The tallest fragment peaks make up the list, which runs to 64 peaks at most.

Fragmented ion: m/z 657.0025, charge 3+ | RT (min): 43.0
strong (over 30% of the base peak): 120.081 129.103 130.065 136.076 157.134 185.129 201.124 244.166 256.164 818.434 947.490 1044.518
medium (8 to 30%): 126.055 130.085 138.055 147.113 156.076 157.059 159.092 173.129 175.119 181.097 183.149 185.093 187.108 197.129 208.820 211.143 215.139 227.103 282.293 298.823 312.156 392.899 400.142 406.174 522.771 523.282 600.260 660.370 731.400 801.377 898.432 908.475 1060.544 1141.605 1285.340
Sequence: ISNDTSPIPPPDFSEKPK (very likely, 90%)
Modified residues: none
Formula: C88H137N21O30
Monoisotopic mass: 1967.9840 Da
Bonds covered: 6 of 17
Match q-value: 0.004
Precursor neutral mass: 1967.986 Da
Residues whose order the peaks leave open: I1-S2, N3-I8, P11-K16
Explained peaks:
imm. F: 120.08
y1-H2O: 129.10
y1-NH3: 130.09
y1: 147.11
a2: 173.13
b2: 201.12
y2: 244.17
y9^2+: 522.77
b6-H2O: 600.26
y8: 947.49
y10: 1141.61

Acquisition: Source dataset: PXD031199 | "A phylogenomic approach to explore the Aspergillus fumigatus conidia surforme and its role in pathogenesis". Experimental condition: material: conidial surface peptides (trypsin shaving); medium: potato dextrose agar. Protein cleavage by trypsin. The spectra were recorded on Q Exactive HF.